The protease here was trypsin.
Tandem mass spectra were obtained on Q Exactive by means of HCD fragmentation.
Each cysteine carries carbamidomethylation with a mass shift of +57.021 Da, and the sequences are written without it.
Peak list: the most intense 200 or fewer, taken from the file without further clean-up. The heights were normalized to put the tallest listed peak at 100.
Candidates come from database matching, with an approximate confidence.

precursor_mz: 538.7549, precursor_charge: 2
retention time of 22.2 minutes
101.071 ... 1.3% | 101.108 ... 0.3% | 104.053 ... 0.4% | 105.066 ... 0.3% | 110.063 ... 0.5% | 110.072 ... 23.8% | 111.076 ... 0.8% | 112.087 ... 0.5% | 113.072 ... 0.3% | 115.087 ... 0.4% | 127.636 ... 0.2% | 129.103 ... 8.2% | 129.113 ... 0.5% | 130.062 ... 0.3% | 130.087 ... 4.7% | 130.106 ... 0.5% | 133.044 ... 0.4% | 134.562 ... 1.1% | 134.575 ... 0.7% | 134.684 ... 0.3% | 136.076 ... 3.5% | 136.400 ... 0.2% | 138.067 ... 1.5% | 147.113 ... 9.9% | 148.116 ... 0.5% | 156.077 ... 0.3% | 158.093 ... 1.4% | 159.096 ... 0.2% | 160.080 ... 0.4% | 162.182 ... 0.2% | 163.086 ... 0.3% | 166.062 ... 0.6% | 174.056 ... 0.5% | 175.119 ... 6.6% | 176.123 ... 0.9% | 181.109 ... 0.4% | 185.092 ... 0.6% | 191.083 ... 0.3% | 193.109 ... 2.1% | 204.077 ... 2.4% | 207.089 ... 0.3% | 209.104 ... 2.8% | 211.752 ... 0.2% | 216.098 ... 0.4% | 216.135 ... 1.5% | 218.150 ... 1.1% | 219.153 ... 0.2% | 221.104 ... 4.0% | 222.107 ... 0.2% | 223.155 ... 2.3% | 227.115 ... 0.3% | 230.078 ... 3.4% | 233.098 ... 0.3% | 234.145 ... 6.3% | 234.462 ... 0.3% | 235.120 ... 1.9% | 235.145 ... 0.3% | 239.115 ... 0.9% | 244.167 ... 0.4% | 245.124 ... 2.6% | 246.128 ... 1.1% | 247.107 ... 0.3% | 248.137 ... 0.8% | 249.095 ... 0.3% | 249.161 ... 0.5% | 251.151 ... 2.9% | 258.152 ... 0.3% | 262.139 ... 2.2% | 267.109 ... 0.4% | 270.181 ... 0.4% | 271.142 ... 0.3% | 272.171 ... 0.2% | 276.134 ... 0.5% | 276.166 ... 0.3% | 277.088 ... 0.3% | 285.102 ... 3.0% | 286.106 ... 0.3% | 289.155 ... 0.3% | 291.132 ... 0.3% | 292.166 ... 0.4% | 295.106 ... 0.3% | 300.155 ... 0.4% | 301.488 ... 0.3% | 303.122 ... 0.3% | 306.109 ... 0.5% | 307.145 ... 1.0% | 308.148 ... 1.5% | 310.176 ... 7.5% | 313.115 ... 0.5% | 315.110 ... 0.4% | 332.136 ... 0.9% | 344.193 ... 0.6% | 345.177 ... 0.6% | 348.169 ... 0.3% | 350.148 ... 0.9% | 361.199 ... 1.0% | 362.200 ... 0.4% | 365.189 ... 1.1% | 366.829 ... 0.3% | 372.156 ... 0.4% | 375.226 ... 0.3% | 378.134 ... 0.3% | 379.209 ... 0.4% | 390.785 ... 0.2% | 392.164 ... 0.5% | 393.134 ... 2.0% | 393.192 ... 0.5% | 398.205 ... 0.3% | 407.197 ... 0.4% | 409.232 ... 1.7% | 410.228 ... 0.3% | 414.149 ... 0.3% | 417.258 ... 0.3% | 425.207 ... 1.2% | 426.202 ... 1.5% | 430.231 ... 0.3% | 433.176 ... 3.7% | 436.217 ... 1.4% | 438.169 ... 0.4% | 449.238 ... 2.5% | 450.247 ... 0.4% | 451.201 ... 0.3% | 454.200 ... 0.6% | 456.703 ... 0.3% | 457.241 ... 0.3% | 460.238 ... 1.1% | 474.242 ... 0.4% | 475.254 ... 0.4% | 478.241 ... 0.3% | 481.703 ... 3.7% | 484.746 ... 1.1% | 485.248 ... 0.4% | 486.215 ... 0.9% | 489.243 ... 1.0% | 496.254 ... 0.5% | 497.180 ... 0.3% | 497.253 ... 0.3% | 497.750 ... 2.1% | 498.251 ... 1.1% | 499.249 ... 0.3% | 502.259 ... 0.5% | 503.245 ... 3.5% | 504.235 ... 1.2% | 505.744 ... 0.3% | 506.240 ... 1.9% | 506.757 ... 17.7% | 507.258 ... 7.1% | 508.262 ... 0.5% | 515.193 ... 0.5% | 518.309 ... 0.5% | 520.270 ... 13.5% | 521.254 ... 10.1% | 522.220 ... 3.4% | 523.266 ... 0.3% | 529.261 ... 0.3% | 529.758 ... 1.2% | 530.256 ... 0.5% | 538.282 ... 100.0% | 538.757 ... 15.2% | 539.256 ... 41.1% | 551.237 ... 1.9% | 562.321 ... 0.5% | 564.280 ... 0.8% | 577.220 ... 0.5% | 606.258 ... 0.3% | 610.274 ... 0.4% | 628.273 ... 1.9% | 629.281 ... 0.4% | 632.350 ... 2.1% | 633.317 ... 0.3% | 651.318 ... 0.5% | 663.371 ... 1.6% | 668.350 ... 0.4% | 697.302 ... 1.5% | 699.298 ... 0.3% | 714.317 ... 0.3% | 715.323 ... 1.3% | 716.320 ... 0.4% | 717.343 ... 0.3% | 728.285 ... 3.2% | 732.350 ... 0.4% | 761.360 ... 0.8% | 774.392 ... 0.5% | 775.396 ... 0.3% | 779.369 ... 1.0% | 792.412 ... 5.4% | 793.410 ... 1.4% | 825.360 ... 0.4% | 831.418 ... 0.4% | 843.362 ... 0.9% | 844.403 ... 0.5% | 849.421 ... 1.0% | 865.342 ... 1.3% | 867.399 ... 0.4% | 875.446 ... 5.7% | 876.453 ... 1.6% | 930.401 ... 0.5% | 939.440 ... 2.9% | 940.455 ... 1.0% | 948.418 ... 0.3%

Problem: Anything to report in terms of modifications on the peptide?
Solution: Yes. To be listed: oxidation on M2.

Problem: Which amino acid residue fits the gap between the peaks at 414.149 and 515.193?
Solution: Measured gap 101.044 versus residue mass 101.048: a match to threonine (T).

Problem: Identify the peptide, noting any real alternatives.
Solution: HM[Oxidation]ETLSQSK, very strong

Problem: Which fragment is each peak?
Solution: H immonium 110.072, precursor-CH4SO^2+ 506.757, precursor^2+ 538.757, y1 147.113, y1-H2O 129.103, precursor-CH4SO^2+ isotope 507.258, y2 234.145, y8-CH4SO 875.446, y7 792.412, y1-NH3 130.087, b2-CH4SO 221.104, b2 285.102, y8 939.440, y4 449.238, b5 628.273, y6 663.371, y8-CH4SO isotope 876.453, b6-H2O 697.302, y2-H2O 216.135, y7 isotope 793.410, Q immonium 101.071, b7-CH4SO 779.369, b7 843.362, b3-CH4SO 350.148, b5-CH4SO 564.280, H immonium isotope 111.076, y3-H2O 344.193, y3-NH3 345.177, b4 515.193, b8 930.401, y1 isotope 148.116, y5 562.321, b7-H2O 825.360, b5 isotope 629.281, M immonium 104.053, b3 414.149, int M[Oxidation]ET 378.134, b4-H2O 497.180, b2 isotope 286.106, K immonium 101.108, y2 isotope 235.145, int TLSQ 430.231, b8-H2O^2+ 456.703, b4-H2O^2+ 249.095, b2-CH4SO isotope 222.107